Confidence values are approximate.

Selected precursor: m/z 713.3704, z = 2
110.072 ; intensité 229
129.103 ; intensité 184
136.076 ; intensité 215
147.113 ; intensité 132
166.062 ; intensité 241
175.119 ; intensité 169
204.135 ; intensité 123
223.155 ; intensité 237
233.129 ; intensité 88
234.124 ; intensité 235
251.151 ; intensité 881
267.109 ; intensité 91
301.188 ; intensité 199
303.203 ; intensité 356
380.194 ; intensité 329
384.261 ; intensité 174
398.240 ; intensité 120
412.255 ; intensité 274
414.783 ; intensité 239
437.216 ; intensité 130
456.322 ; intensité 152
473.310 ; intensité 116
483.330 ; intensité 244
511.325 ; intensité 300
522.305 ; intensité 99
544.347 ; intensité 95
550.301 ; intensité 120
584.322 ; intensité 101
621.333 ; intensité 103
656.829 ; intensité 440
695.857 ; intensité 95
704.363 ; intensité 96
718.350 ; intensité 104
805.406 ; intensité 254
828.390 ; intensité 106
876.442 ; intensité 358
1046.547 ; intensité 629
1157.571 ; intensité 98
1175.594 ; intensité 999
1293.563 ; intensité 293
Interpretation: LHEGLASVEEVSR (confidence 0.99)
Precursor error: +0.2 ppm | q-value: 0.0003 | Protein: Desmoplakin spectrin-like domain-containing protein (LOC107050955, A0A8V0Y0I0) | Location: 1963-1975 | Organism: Gallus gallus | Neutral mass: 1424.726 Da | Residues the ladder does not order: S7-S12
Fragment matches: 110.072 is imm(H), 175.119 is y1, 223.155 is a2, 251.151 is b2, 267.109 is HE internal, 380.194 is b3, 437.216 is b4, 522.305 is a5, 550.301 is b5, 621.333 is b6, 656.829 is y12²⁺, 704.363 is precursor-H2O²⁺, 805.406 is y7, 876.442 is y8, 1046.547 is y10, 1157.571 is y11-H2O, 1175.594 is y11

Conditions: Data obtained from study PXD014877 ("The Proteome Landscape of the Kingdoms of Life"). Experimental condition: organism: Gallus gallus; fraction: high-pH fraction 7. The enzyme used for digestion was trypsin. The instrument in this experiment was Q Exactive; ions were fragmented by HCD.